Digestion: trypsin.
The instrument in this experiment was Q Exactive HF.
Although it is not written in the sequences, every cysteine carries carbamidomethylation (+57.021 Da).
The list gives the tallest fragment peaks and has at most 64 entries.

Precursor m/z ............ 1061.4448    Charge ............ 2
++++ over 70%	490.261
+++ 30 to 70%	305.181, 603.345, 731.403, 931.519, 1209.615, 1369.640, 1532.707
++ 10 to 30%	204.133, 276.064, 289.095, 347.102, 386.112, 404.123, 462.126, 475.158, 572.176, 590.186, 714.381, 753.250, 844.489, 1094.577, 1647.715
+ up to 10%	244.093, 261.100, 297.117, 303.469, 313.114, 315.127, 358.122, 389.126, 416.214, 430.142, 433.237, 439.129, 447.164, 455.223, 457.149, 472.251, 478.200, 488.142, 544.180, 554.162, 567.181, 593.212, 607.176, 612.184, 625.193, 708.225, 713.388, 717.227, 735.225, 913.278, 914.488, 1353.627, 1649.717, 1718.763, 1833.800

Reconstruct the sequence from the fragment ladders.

Precursor m/z 1061.4448, charge 2+, neutral mass 2120.875 Da.

y ions in order from the C-terminus, measured from water plus a proton (19.018):
y2 204.133: +185.115 = a gap that fits G + K (order open)
y3 305.181: +101.048 = T
y4 433.237: +128.056 = Q
y5 490.261: +57.024 = G
y6 603.345: +113.084 = L/I
y7 731.403: +128.058 = Q
y8 844.489: +113.086 = L/I
y9 931.519: +87.030 = S
y10 1094.577: +163.058 = Y
y11 1209.615: +115.038 = D
y12 1369.640: +160.025 = C(+57.02)
y13 1532.707: +163.067 = Y
y14 1647.715: +115.008 = D
y15 1718.763: +71.048 = A
y16 1833.800: +115.037 = D
MH+ exceeds the last y ion by 288.08, corresponding to a gap that fits C(+57.02) + Q (order open)

The b series is read from the N-terminus and starts from a proton (1.007):
b 289.095: +288.088 = a gap that fits C(+57.02) + Q (order open)
b 404.123: +115.028 = D
b 475.158: +71.035 = A
b 590.186: +115.028 = D
b 753.250: +163.064 = Y
b 913.278: +160.028 = C(+57.02)

Partial sequence: [gap 288.088]DADYCDYSLQLGQT[gap 185.115]. L stands for leucine or isoleucine, which have the same mass.

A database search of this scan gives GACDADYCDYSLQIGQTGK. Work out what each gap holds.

Gap 288.088 -> GAC[Carbamidomethyl] (288.089)
Gap 185.115 -> GK (185.116)
Calculated mass 2120.878 Da; observed 2120.875 Da.

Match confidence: 99%
What each peak is:
* 490.261 = y5
* 603.345 = y6
* 1369.640 = y12
* 931.519 = y9
* 305.181 = y3
* 731.403 = y7
* 1209.615 = y11
* 1532.707 = y13
* 462.126 = CDAD internal
* 276.064 = CD internal
* 1094.577 = y10
* 714.381 = y7-NH3
* 289.095 = b3
* 1647.715 = y14
* 204.133 = y2
* 844.489 = y8
* 753.250 = b7
* 347.102 = ACD internal
* 404.123 = b4
* 475.158 = b5
* 590.186 = b6
* 572.176 = b6-H2O
* 386.112 = b4-H2O
* 713.388 = y7-H2O
* 447.164 = a5
* 433.237 = y4
* 1718.763 = y15
* 1833.800 = y16
* 416.214 = y4-NH3
* 439.129 = DYC internal
* 457.149 = b5-H2O
* 472.251 = y5-H2O
* 914.488 = y9-NH3
* 261.100 = a3
* 913.278 = b8